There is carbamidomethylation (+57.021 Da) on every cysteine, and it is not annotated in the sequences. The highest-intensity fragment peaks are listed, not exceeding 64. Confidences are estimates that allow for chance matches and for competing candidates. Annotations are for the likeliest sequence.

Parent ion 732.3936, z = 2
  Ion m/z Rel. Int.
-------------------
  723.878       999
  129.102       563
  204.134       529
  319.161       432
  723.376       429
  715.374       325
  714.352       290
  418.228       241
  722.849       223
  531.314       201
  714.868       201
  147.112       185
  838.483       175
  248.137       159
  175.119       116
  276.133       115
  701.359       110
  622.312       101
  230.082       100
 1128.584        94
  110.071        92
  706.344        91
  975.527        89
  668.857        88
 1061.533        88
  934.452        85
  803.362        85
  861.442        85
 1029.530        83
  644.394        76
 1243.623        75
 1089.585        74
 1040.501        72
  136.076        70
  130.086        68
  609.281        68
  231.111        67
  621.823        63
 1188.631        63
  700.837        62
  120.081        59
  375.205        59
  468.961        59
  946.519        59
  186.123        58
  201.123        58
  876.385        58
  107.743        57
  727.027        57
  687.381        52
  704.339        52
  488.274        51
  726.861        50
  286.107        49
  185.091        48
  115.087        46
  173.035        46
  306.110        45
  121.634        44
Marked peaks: 147.112 is y1; 204.134 is y2; 319.161 is y3; 418.228 is y4; 531.314 is y5; 644.394 is y6; 838.483 is y8; 975.527 is y9; 488.274 is y9^2+; 1089.585 is y10; 1188.631 is y11; 276.133 is b2; 375.205 is b3; 129.102 is y1-18; 130.086 is y1-17; 186.123 is y2-18; 609.281 is b5-17; 803.362 is b7-17; 1029.530 is b9-17; 1128.584 is b10-17; 1243.623 is b11-17; 621.823 is b11-18^2+; 622.312 is b11-17^2+; 248.137 is a2; 723.376 is precursor-18^2+; 723.878 is precursor-17^2+; 110.071 is Imm-H; 120.081 is Imm-F
Putative IDs:
- QFVNHGHILVDGK 0.99
Calculated monoisotopic mass: 1462.7681 Da
Error: +3.1 ppm
Intensity explained: 65%
Bond coverage: 10 of 12
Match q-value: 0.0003
Precursor neutral mass: 1462.773 Da

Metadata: Cleaved with trypsin.